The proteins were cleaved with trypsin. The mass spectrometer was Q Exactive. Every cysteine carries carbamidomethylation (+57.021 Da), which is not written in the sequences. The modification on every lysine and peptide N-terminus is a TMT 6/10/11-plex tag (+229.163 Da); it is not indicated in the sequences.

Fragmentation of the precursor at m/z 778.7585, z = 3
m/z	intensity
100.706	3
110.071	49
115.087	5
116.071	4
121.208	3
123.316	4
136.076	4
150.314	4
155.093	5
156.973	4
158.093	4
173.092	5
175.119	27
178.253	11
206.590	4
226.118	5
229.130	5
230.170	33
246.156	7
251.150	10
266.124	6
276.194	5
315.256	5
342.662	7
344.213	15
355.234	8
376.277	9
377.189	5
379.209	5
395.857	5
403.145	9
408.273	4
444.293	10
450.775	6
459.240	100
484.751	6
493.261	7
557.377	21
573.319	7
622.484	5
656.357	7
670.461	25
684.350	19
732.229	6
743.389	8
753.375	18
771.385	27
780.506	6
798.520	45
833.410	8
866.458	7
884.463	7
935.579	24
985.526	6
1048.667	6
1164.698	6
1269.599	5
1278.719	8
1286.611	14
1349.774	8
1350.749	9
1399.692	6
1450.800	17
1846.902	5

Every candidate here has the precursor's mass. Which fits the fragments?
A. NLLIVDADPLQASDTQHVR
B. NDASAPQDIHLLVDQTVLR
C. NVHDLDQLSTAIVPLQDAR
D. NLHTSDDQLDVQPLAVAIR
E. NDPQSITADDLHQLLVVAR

NDPQSITADDLHQLLVVAR, choice E. The number of matched b and y ions is 2 for A, 3 for B, 3 for C, 2 for D and 17 for E.

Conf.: 99%
Fragment matches: 459.240 = b(2), 110.071 = Imm-H, 798.520 = y(7), 230.170 = intact tag, 175.119 = y(1), 771.385 = b(5), 670.461 = y(6), 935.579 = y(8), 557.377 = y(5), 684.350 = b(4), 753.375 = b(5)-H2O, 1450.800 = y(13), 344.213 = b(1), 1286.611 = b(10), 251.150 = internal-LH, 444.293 = y(4), 403.145 = internal-TADD, 743.389 = a(5), 1278.719 = y(11), 355.234 = internal-QLL, 656.357 = a(4), 884.463 = b(6), 246.156 = y(2), 866.458 = b(6)-H2O, 266.124 = internal-HQ, 1399.692 = b(11), 1048.667 = y(9), 379.209 = internal-LHQ, 226.118 = internal-PQ, 173.092 = internal-TA, 229.130 = y(2)-NH3, 158.093 = y(1)-NH3